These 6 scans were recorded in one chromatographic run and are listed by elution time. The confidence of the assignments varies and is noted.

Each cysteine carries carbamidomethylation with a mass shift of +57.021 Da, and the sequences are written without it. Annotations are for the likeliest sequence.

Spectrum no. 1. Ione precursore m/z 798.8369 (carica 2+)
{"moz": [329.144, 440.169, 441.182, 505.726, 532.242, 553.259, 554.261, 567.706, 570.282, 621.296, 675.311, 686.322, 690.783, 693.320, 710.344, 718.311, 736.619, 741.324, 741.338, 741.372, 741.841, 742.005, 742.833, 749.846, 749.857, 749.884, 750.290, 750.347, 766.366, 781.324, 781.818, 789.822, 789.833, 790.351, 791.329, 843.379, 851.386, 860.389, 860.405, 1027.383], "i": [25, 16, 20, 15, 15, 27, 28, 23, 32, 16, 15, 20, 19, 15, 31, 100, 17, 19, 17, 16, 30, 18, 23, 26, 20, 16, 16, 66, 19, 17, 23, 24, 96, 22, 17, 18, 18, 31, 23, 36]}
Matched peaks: 329.144 (b(3)), 440.169 (b(4)-NH3), 532.242 (y(6)), 553.259 (b(5)-NH3), 570.282 (b(5)), 690.783 (y(14)-NH3^2), 710.344 (b(7)-H3PO4), 718.311 (y(8)), 749.846 (precursor-H3PO4^2), 789.833 (precursor-H2O^2), 860.389 (y(10)), 1027.383 (y(11))
ID: QAEQLS(ph)AAGEGGDAGR
Match confidence: probable
Chemical formula: C59H98N21O29P
Mass error: +1.0 ppm

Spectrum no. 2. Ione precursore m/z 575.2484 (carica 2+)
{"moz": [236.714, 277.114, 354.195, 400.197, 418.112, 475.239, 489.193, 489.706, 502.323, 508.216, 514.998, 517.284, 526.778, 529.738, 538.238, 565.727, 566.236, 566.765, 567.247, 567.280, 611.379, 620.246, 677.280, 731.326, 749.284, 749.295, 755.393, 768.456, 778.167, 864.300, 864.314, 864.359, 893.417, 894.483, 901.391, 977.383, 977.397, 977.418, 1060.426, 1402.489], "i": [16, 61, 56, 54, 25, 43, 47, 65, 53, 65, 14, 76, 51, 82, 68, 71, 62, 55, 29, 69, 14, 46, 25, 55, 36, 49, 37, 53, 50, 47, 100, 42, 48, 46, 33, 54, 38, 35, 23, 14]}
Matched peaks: 489.193 (y(7)^2), 566.236 (precursor-H2O^2), 620.246 (y(4)), 749.284 (y(5)), 864.314 (y(6)), 977.397 (y(7)), 1060.426 (y(8)-H2O)
ID: ATLDEY(ph)TTR
Match confidence: confident
Chemical formula: C45H73N12O21P
Mass error: +6.2 ppm

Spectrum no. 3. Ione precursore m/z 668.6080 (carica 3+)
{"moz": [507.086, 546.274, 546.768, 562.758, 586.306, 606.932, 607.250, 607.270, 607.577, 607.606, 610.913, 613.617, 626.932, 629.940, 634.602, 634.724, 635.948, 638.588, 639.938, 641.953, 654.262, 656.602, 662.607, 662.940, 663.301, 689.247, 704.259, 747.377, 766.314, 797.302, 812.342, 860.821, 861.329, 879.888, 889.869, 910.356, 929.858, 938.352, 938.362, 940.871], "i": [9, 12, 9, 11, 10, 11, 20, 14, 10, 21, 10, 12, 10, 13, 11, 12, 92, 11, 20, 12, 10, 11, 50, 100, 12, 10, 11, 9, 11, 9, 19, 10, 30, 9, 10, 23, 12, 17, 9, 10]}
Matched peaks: 546.274 (y(9)-H2O^2), 546.768 (y(9)-NH3^2), 634.724 (b(10)^2), 635.948 (precursor-H3PO4^3), 654.262 (b(11)-H3PO4^2), 662.607 (precursor-H2O^3), 662.940 (precursor-NH3^3), 797.302 (b(7)-H3PO4), 860.821 (b(14)^2)
ID: S(ph)PYGSRS(ph)PFEHSVEHK
Match confidence: unlikely
Could also be: SPY(ph)GSRS(ph)PFEHSVEHK (unlikely); S(ph)PY(ph)GSRSPFEHSVEHK (unlikely); SPYGS(ph)RS(ph)PFEHSVEHK (unlikely)
Localization is not certain.

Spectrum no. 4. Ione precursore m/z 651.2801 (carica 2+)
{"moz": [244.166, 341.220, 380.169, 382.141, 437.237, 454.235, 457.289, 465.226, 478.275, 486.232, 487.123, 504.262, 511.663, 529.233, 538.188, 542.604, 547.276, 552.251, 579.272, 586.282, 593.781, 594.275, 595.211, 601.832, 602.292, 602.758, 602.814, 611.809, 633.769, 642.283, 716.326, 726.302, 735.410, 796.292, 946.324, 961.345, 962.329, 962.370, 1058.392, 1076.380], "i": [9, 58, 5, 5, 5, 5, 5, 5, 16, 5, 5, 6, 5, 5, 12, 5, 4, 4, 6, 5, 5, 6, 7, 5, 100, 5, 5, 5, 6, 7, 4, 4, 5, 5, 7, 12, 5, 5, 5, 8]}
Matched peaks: 244.166 (y(2)), 341.220 (y(3)), 382.141 (b(4)-H3PO4), 478.275 (y(4)), 529.233 (b(11)-H3PO4^2), 552.251 (y(10)^2), 602.292 (precursor-H3PO4^2), 642.283 (precursor-H2O^2), 726.302 (b(8)-H3PO4), 735.410 (y(7)), 961.345 (b(9)), 1058.392 (b(10))
ID: (pyro)-QSNS(ph)SSGLHPPK
Match confidence: possible
Could also be: (pyro)-QSNSS(ph)SGLHPPK (unlikely); (pyro)-QS(ph)NSSSGLHPPK (unlikely)
Localization is not certain.

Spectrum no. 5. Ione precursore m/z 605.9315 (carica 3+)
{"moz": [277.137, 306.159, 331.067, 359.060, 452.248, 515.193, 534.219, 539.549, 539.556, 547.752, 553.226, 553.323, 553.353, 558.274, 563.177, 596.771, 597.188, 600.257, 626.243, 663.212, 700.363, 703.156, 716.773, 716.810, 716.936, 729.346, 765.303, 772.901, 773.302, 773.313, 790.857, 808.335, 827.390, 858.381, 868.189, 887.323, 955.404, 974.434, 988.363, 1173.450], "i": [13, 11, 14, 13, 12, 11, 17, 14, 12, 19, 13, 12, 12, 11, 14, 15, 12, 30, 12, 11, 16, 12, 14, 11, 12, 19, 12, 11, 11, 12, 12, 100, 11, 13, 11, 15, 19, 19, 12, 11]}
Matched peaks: 515.193 (internal-AIY(ph)S), 600.257 (precursor-NH3^3), 729.346 (y(6)), 808.335 (y(13)^2), 955.404 (y(8)-NH3)
ID: TVAIY(ph)SEQDTGQMHR
Match confidence: possible
Could also be: TVAIYS(ph)EQDTGQMHR (unlikely)
Localization is not certain.

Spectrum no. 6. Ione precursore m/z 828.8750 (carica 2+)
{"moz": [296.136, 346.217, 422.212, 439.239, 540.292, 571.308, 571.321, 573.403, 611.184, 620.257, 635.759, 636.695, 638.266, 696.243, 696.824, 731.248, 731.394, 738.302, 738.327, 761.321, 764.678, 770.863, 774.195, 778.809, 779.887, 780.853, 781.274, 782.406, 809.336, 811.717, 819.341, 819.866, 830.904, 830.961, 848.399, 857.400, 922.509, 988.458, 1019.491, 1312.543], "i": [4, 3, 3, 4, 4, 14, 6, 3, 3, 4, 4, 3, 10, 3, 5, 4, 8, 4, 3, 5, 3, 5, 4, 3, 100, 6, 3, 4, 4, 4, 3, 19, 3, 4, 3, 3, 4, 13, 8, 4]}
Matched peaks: 439.239 (b(4)-H3PO4), 540.292 (b(5)-H3PO4), 571.308 (y(5)), 620.257 (b(5)-H2O), 638.266 (b(5)), 738.302 (y(6)), 779.887 (precursor-H3PO4^2), 809.336 (y(7)), 819.866 (precursor-H2O^2), 848.399 (b(7)), 988.458 (b(9)-H3PO4), 1019.491 (y(9)), 1312.543 (b(11))
ID: RNS(ph)VTPLAS(ph)PEPTK
Match confidence: likely
Could also be: RNSVT(ph)PLAS(ph)PEPTK (unlikely)
Localization is not certain.

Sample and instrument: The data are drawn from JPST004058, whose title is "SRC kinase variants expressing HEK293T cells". In terms of species, the sample is from Homo sapiens. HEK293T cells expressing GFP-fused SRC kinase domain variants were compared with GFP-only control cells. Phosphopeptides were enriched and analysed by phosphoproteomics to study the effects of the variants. Experimental condition: strain: HEK293T; material: cell lysate; extract: TiO2 phosphopeptide enrichment. Proteolysis: trypsin.